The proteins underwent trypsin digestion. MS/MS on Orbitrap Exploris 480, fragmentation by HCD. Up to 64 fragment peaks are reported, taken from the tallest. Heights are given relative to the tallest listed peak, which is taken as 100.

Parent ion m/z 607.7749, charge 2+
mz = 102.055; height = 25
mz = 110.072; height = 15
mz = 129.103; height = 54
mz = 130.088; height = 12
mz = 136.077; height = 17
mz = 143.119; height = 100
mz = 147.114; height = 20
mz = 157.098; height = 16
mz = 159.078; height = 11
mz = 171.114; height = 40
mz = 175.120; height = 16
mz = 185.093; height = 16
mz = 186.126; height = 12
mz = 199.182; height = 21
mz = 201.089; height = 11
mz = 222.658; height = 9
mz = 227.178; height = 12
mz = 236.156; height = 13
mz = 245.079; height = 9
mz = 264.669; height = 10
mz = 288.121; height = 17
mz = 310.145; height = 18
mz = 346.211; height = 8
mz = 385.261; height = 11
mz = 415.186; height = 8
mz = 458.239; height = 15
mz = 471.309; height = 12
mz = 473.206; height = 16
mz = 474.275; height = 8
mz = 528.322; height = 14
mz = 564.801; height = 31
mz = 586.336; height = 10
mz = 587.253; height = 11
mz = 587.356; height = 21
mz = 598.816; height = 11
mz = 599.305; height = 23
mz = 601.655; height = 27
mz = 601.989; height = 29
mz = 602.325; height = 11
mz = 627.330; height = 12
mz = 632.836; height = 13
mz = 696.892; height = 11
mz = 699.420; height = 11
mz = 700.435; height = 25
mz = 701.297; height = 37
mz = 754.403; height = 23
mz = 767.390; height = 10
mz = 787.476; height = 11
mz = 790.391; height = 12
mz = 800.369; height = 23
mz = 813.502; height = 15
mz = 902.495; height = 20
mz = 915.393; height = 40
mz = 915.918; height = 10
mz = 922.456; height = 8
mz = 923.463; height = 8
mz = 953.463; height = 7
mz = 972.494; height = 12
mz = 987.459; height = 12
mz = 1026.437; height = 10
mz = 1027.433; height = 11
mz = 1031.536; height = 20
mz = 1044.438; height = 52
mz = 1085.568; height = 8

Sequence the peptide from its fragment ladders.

Precursor m/z 607.7749 at 2+ works out to 1213.535 Da neutral mass.

With water plus a proton (19.018) as the starting point, the y ladder from the C-terminus reads:
y1 147.114: +128.096 = K
y2 310.145: +163.031 = M(+31.99)
y3 473.206: +163.061 = Y
y4 587.253: +114.047 = N
y5 701.297: +114.044 = N
y6 800.369: +99.072 = V
y7 915.393: +115.024 = D
y8 1044.438: +129.045 = E
The whole peptide (MH+) lies 170.10 above the last y ion, matching a gap that could be A + V, or G + L/I

For the b series, read from the N-terminus and start from a proton (1.007):
b2 171.114: +170.107 = a gap that could be A + V, or G + L/I
b4 415.186: +244.072 = a gap that could be D + E, or M(+15.99) + P

Sequence with mass gaps: {170.107}EDVNNYM(+31.99)K.

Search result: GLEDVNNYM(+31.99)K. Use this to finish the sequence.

- GL: calculated 170.106, observed 170.107
Whole peptide: calculated 1213.529 Da, measured 1213.535.

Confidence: 90%
What each peak is:
E immonium: 102.055
y1-H2O: 129.103
y1-NH3: 130.088
Y immonium: 136.077
a2: 143.119
y1: 147.114
b2: 171.114
y2: 310.145
b4: 415.186
y3: 473.206
y4: 587.253
y5: 701.297
y6: 800.369
y7: 915.393
y8: 1044.438